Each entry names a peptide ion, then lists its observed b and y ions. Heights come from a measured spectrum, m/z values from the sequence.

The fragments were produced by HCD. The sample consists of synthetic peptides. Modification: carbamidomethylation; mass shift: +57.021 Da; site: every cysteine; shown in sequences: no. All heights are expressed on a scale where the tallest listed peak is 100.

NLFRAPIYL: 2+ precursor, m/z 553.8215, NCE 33
132.102/19% y1+|228.134/7% b2+|266.156/1% b4++|295.165/40% y2+|301.674/5% b5++|
350.200/4% b6++|375.203/3% b3+|406.742/1% b7++|505.302/2% y4+|531.304/10% b4+|
576.339/1% y5+|602.341/19% b5+|699.394/4% b6+|732.440/6% y6+|812.478/100% b7+|
879.509/44% y7+|975.541/23% b8+|992.593/2% y8+

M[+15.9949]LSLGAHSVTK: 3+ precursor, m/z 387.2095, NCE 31
147.113/100% y1+|248.160/35% y2+|261.127/8% b2+|286.164/32% y5++|321.682/16% y6++|
347.229/7% y3+|350.193/73% y7++|406.735/19% y8++|434.261/44% y4+|450.251/21% y9++|
518.264/12% b5+|571.320/26% y5+|642.357/23% y6+|699.378/80% y7+|899.495/4% y9+

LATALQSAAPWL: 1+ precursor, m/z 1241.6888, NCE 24
286.176/1% b3+|318.181/1% y2+|357.213/3% b4+|415.234/15% y3+|470.297/5% b5+|
486.271/8% y4+|598.356/11% b6+|644.340/3% y6+|685.388/8% b7+|756.425/27% b8+|
772.399/6% y7+|827.462/100% b9+|885.483/2% y8+|924.515/3% b10+|956.520/1% y9+|
1057.568/1% y10+|1110.594/7% b11+

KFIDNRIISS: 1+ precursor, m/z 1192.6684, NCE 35
276.171/1% b2+|389.255/4% b3+|504.282/5% b4+|575.351/5% y5+|618.325/1% b5+|
689.394/100% y6+|774.426/16% b6+|804.421/3% y7+|887.510/3% b7+|917.505/2% y8+|
1000.594/4% b8+|1064.573/1% y9+|1087.626/5% b9+

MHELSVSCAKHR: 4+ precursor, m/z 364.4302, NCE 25
147.429/1% y3+++|175.119/11% y1+|199.578/1% b3++|253.462/2% y6+++|256.159/1% y4++|
269.107/18% b2+|286.485/1% y7+++|299.636/3% b5++|312.178/11% y2+|315.496/1% y8+++|
336.174/12% y5++|379.690/100% y6++|398.149/30% b3+|429.224/33% y7++|440.273/9% y3+|
441.891/4% y11+++|472.740/17% y8++|511.233/11% b4+|511.310/19% y4+|529.282/1% y9++|
598.265/10% b5+|671.341/6% y5+|758.373/9% y6+

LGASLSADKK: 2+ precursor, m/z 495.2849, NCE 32
147.113/14% y1+|171.113/100% b2+|242.150/26% b3+|274.656/1% y5++|275.208/62% y2+|
329.182/15% b4+|331.198/6% y6++|374.714/17% y7++|390.235/12% y3+|410.232/30% y8++|
422.232/1% b9++|438.743/50% y9++|442.266/3% b5+|461.272/16% y4+|529.298/1% b6+|
548.304/68% y5+|600.335/1% b7+|661.388/32% y6+|715.362/4% b8+|748.420/56% y7+|
819.457/32% y8+|843.457/1% b9+|876.479/80% y9+

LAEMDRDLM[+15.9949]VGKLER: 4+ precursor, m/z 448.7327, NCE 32
175.119/25% y1+|185.128/21% b2+|209.126/1% y3++|273.174/4% y4++|301.685/17% y5++|
304.162/10% y2+|351.219/13% y6++|411.564/4% y10+++|416.187/2% b7++|417.246/42% y3+|
424.737/7% y7++|449.906/2% y11+++|481.279/5% y8++|493.587/14% y12+++|536.601/29% y13+++|
545.341/26% y4+|560.280/53% y14+++|602.362/100% y5+|616.843/2% y10++|674.356/14% y11++|
701.430/46% y6+|739.876/42% y12++|804.398/11% y13++|831.367/17% b7+

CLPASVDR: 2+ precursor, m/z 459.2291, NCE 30
175.119/11% y1+|274.122/8% b2+|322.672/21% y6++|389.214/1% y3+|476.246/10% y4+|
547.283/11% y5+|644.336/100% y6+

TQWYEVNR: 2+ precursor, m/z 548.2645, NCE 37
175.119/88% y1+|230.114/56% b2+|388.230/20% y3+|517.273/27% y4+|680.336/50% y5+|
866.416/100% y6+

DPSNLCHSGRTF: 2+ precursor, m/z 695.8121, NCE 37
166.086/10% y1+|213.087/32% b2+|267.134/6% y2+|300.119/24% b3+|352.677/9% y6++|
414.162/22% b4+|432.693/10% y7++|480.257/31% y4+|489.235/7% y8++|527.246/21% b5+|
546.256/13% y9++|567.289/74% y5+|589.772/15% y10++|638.299/43% y11++|704.347/92% y6+|
824.336/6% b7+|864.378/100% y7+|977.462/43% y8+|1091.505/32% y9+|1178.537/38% y10+